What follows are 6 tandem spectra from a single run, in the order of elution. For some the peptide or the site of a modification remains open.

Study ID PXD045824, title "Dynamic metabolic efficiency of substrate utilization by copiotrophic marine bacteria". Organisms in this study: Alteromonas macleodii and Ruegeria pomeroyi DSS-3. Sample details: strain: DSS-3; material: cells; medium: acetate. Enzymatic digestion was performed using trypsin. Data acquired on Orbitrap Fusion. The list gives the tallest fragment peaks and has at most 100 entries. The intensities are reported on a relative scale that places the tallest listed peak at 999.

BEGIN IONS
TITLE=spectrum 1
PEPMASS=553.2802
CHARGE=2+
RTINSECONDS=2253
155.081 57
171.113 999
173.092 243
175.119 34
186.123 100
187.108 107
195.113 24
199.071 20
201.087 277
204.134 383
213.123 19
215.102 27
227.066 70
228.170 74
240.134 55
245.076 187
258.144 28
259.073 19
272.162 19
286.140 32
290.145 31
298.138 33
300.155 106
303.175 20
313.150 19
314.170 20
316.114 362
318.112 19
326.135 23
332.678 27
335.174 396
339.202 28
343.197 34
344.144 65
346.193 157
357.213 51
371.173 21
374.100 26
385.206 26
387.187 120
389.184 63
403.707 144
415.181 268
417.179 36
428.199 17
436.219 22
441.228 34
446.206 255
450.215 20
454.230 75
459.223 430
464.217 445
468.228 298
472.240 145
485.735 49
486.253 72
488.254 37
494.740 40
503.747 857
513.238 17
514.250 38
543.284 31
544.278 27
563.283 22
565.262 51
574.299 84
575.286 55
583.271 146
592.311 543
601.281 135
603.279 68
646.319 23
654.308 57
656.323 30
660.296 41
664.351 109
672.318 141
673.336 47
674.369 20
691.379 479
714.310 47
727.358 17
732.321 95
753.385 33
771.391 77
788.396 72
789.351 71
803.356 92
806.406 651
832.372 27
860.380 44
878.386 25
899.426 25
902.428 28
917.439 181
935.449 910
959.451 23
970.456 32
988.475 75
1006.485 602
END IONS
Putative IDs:
1) VAEDVKEMGK (very high, 99%)
Assigned peaks:
m/z 171.113: b2
m/z 173.092: internal AE-CO
m/z 186.123: y2-H2O
m/z 187.108: y2-NH3
m/z 201.087: internal AE
m/z 204.134: y2
m/z 215.102: internal DV
m/z 227.066: internal ED-H2O
m/z 228.170: internal VK
m/z 240.134: internal KE-H2O
m/z 245.076: internal ED
m/z 258.144: internal KE
m/z 272.162: a3
m/z 300.155: b3
m/z 316.114: internal AED
m/z 318.112: internal EMG
m/z 326.135: internal EDV-H2O
m/z 335.174: y3
m/z 339.202: internal VKE-H2O
m/z 343.197: internal DVK
m/z 344.144: internal EDV
m/z 346.193: y6^2+
m/z 357.213: internal VKE
m/z 371.173: internal KEM-H2O
m/z 387.187: a4
m/z 389.184: internal KEM
m/z 403.707: y7^2+
m/z 415.181: b4
m/z 446.206: y4-H2O
m/z 459.223: y8-H2O^2+
m/z 464.217: y4
m/z 468.228: y8^2+
m/z 472.240: internal EDVK
m/z 486.253: a5
m/z 488.254: internal VKEM
m/z 494.740: y9-H2O^2+
m/z 503.747: y9^2+
m/z 514.250: b5
m/z 544.278: p-H2O^2+
m/z 574.299: y5-H2O
m/z 575.286: y5-NH3
m/z 592.311: y5
m/z 691.379: y6
m/z 771.391: b7
m/z 788.396: y7-H2O
m/z 806.406: y7
m/z 902.428: b8
m/z 917.439: y8-H2O
m/z 935.449: y8
m/z 959.451: b9
m/z 988.475: y9-H2O
m/z 1006.485: y9

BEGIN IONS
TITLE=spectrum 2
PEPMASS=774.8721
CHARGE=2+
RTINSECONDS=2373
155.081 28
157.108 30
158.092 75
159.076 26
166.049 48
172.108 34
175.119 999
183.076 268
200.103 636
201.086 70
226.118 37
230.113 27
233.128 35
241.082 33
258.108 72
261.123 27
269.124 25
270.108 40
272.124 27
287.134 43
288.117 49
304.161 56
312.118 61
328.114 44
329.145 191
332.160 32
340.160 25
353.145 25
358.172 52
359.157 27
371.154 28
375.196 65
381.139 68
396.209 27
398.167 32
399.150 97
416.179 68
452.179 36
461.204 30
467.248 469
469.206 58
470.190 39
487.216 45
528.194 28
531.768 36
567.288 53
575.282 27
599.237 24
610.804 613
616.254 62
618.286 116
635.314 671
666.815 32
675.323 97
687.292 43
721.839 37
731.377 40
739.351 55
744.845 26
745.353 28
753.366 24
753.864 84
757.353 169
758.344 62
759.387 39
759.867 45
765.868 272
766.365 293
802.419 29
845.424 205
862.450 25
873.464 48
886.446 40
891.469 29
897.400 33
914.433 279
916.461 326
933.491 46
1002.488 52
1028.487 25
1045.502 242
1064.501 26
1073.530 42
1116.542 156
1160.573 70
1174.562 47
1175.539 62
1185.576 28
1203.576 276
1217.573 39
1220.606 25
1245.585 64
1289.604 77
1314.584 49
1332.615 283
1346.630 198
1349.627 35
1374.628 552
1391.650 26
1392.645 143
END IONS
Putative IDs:
1) AQESAEAARPYAER (very high, 99%)
Assigned peaks:
m/z 157.108: y1-H2O
m/z 158.092: y1-NH3
m/z 159.076: internal SA
m/z 172.108: a2
m/z 175.119: y1
m/z 183.076: b2-NH3
m/z 200.103: b2
m/z 201.086: internal AE
m/z 230.113: internal QE-CO
m/z 233.128: internal PY-CO
m/z 258.108: internal QE
m/z 261.123: internal PY
m/z 270.108: internal ESA-H2O
m/z 272.124: internal AEA
m/z 287.134: y2-NH3
m/z 288.117: internal ESA
m/z 304.161: y2
m/z 312.118: b3-NH3
m/z 329.145: b3
m/z 332.160: internal PYA
m/z 358.172: y3-NH3
m/z 359.157: internal SAEA
m/z 375.196: y3
m/z 398.167: b4-H2O
m/z 399.150: b4-NH3
m/z 416.179: b4
m/z 461.204: internal PYAE
m/z 467.248: y8^2+
m/z 469.206: b5-H2O
m/z 470.190: b5-NH3
m/z 487.216: b5
m/z 531.768: y9^2+
m/z 567.288: y10^2+
m/z 599.237: b6-NH3
m/z 610.804: y11^2+
m/z 616.254: b6
m/z 618.286: y5-NH3
m/z 635.314: y5
m/z 666.815: y12-NH3^2+
m/z 675.323: y12^2+
m/z 687.292: b7
m/z 739.351: y13^2+
m/z 765.868: p-H2O^2+
m/z 766.365: p-NH3^2+
m/z 845.424: y7-NH3
m/z 862.450: y7
m/z 897.400: b9-NH3
m/z 914.433: b9
m/z 916.461: y8-NH3
m/z 933.491: y8
m/z 1045.502: y9-NH3
m/z 1116.542: y10-NH3
m/z 1174.562: b11
m/z 1203.576: y11-NH3
m/z 1220.606: y11
m/z 1245.585: b12
m/z 1332.615: y12-NH3
m/z 1346.630: a13
m/z 1349.627: y12
m/z 1374.628: b13

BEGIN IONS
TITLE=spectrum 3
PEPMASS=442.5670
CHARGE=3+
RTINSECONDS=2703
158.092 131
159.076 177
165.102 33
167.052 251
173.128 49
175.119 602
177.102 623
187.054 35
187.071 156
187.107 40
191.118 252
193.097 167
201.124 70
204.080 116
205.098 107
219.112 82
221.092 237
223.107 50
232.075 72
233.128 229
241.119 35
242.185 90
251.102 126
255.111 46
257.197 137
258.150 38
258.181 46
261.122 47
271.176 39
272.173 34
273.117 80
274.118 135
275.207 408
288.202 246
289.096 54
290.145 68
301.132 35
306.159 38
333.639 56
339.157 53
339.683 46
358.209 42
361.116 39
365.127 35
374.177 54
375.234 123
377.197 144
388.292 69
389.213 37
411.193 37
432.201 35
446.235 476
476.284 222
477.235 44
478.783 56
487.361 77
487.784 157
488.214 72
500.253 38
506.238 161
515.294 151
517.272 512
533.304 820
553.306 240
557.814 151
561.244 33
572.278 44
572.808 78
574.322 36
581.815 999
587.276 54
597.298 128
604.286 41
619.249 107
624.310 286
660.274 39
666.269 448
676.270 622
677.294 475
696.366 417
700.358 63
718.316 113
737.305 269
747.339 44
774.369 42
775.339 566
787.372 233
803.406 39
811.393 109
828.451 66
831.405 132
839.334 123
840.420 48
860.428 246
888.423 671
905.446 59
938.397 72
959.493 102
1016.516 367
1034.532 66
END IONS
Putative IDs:
1) YGMSREDVIKK (very high, 99%)
Assigned peaks:
m/z 193.097: a2
m/z 221.092: b2
m/z 257.197: y2-H2O
m/z 258.181: y2-NH3
m/z 275.207: y2
m/z 388.292: y3
m/z 478.783: y8-H2O^2+
m/z 487.361: y4
m/z 487.784: y8^2+
m/z 553.306: y9^2+
m/z 572.808: y10-H2O^2+
m/z 581.815: y10^2+
m/z 839.334: b7
m/z 938.397: b8
Looks chimeric with: ADYGTSLR, charge 2, m/z 441.72; its peaks: y1 175.119, b2 187.071, y2 288.202, y3 375.234, y4 476.284, y5 533.304, y6 696.366, y7 811.393

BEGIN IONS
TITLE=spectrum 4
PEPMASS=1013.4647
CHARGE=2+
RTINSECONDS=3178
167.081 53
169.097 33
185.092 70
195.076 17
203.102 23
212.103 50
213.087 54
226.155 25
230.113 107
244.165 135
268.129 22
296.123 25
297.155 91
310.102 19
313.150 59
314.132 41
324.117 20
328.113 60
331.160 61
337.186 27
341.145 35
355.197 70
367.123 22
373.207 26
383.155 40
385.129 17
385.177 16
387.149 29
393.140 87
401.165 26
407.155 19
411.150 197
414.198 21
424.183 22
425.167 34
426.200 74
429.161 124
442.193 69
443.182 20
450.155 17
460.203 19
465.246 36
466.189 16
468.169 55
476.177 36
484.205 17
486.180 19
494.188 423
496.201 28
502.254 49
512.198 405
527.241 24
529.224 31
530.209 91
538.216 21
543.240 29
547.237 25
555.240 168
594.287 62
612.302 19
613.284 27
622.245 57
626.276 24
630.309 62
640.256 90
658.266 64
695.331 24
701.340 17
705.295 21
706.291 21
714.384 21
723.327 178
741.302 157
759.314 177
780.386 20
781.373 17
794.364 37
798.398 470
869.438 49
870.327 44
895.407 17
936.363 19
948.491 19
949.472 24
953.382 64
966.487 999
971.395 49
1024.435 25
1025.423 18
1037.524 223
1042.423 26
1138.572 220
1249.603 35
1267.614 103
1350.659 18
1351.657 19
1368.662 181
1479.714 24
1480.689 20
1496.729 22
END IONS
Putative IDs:
1) [Acetyl]-SQTDPSSHSQTPTGQRGGR (low, 60%)
Assigned peaks:
m/z 230.113: a2
m/z 331.160: a3
m/z 341.145: b3-H2O
m/z 465.246: y9^2+
m/z 640.256: b6-H2O
m/z 658.266: b6
m/z 1350.659: y13-H2O
m/z 1351.657: y13-NH3
m/z 1368.662: y13

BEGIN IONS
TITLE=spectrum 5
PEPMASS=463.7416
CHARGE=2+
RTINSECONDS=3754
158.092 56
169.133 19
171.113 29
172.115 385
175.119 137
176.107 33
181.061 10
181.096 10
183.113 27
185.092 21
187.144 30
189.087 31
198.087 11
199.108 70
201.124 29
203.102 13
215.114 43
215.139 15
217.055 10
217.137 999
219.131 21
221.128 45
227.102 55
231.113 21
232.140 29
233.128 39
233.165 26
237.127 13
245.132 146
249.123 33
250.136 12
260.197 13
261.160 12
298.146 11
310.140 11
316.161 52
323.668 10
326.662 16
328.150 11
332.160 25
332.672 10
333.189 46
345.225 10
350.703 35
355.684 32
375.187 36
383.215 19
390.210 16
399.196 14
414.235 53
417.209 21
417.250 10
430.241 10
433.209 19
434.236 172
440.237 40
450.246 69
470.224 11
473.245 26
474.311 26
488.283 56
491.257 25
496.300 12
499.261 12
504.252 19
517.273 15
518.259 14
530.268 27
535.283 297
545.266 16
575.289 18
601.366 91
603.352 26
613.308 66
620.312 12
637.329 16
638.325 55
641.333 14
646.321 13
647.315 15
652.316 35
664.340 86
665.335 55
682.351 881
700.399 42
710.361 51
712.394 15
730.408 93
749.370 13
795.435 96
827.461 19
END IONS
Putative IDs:
1) MIFTTTGR (very high, 99%)
Assigned peaks:
m/z 158.092: y1-NH3
m/z 175.119: y1
m/z 185.092: internal TT-H2O
m/z 203.102: internal TT
m/z 215.114: y2-NH3
m/z 217.137: a2
m/z 221.128: internal FT-CO
m/z 231.113: internal FT-H2O
m/z 232.140: y2
m/z 233.165: internal IF-CO
m/z 245.132: b2
m/z 249.123: internal FT
m/z 261.160: internal IF
m/z 316.161: y3-NH3
m/z 332.672: y6-H2O^2+
m/z 333.189: y3
m/z 417.209: y4-NH3
m/z 434.236: y4
m/z 517.273: y5-H2O
m/z 518.259: y5-NH3
m/z 535.283: y5
m/z 664.340: y6-H2O
m/z 682.351: y6
m/z 795.435: y7

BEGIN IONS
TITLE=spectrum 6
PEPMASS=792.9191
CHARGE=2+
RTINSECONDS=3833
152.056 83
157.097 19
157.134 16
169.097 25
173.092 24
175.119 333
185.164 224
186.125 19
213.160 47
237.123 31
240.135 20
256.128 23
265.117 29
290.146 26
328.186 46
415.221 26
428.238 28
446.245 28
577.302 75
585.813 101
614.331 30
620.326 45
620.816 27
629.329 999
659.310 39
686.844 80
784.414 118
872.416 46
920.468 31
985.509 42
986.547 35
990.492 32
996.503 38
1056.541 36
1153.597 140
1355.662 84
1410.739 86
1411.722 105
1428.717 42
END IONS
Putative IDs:
1) VIDSPALNVTERDR (high, 90%)
Assigned peaks:
m/z 169.097: internal PA
m/z 175.119: y1
m/z 185.164: a2
m/z 213.160: b2
m/z 256.128: internal SPA
m/z 290.146: y2
m/z 328.186: b3
m/z 415.221: b4
m/z 428.238: y3-H2O
m/z 446.245: y3
m/z 577.302: y10-NH3^2+
m/z 585.813: y10^2+
m/z 620.326: y11-H2O^2+
m/z 620.816: y11-NH3^2+
m/z 629.329: y11^2+
m/z 659.310: y5-NH3
m/z 686.844: y12^2+
m/z 784.414: p-NH3^2+
m/z 872.416: y7-NH3
m/z 985.509: y8-NH3
m/z 1056.541: y9-NH3
m/z 1153.597: y10-NH3
m/z 1355.662: y12-NH3